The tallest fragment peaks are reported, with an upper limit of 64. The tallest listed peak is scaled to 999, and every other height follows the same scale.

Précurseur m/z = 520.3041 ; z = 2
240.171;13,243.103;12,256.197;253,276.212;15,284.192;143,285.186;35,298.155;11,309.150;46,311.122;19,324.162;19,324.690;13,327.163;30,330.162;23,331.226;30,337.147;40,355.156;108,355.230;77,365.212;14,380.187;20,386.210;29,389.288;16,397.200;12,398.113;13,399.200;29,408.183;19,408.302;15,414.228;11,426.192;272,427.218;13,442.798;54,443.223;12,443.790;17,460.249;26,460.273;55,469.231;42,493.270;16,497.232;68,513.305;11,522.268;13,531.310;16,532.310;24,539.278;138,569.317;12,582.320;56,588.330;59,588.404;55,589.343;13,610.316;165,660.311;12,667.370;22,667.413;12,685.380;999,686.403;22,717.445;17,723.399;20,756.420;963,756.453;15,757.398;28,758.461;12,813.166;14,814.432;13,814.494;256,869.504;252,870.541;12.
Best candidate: [+57.0215]-LLAPGAEAIK 0.85
Elemental formula: C47H82N12O14 | Theoretical neutral mass: 1038.6073 Da | Backbone bonds with an ion: 6 of 9 | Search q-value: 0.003 | Neutral mass: 1038.594 Da | Order taken from the database: E7-K10
What each peak is:
ion	m/z
a2	256.20
b2	284.19
PGAE internal	355.16
b3	355.23
PGAEA internal	426.19
y4	460.27
y5-H2O	513.31
y5	531.31
PGAEAI internal	539.28
y6	588.33
y7-H2O	667.37
y7	685.38
y8	756.42
y9	869.50

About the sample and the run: Proteolysis: trypsin.